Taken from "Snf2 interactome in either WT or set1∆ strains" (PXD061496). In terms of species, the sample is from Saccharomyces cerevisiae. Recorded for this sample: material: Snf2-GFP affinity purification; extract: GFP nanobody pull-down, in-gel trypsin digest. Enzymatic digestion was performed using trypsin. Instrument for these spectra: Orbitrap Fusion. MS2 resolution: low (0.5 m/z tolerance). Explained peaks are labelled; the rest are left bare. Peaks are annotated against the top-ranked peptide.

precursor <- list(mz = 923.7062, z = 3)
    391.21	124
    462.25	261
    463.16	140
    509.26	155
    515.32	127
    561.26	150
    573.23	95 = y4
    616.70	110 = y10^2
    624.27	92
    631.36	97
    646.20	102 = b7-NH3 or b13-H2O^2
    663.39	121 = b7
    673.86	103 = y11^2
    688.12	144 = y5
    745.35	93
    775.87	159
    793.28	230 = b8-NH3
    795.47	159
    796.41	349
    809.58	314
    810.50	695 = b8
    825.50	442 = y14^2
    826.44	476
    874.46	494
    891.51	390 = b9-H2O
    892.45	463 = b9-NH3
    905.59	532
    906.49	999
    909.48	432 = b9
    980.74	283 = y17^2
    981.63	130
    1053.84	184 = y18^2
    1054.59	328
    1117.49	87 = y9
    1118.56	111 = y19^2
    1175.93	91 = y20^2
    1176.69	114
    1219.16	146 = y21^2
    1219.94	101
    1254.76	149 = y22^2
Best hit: SSSASNEFVPNTSDNN[Deamidated]NNSNN[Deamidated]HNM[Oxidation]R
P(correct): 0.15
Alternatives: SSSASNEFVPNTSDNN[Deamidated]NNSN[Deamidated]NHNM[Oxidation]R [0.10]; SSSASNEFVPNTSDNN[Deamidated]NN[Deamidated]SNNHNM[Oxidation]R [0.10]; SSSASNEFVPNTSDNN[Deamidated]N[Deamidated]NSNNHNM[Oxidation]R [0.05]
Precursor neutral mass: 2768.097 Da